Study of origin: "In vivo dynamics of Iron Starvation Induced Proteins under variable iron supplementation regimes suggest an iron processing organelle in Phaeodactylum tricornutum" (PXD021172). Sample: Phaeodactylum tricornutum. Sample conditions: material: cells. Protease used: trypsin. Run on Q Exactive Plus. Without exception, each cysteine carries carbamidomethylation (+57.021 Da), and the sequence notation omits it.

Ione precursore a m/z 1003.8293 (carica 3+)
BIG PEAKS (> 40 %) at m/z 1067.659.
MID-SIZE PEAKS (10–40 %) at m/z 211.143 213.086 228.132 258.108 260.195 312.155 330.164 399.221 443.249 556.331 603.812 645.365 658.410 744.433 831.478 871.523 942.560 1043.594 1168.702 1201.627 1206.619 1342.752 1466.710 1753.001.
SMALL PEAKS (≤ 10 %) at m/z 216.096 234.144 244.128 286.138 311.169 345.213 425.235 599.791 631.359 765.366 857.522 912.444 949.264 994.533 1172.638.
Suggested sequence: DAADACLTTYAVSDCNLTPILVQLGATR
Reliability: low, 60%
Neutral mass: 3008.466 Da
Peak labels:
258.11	b3
645.37	y6
744.43	y7
857.52	y8
1067.66	y10
1168.70	y11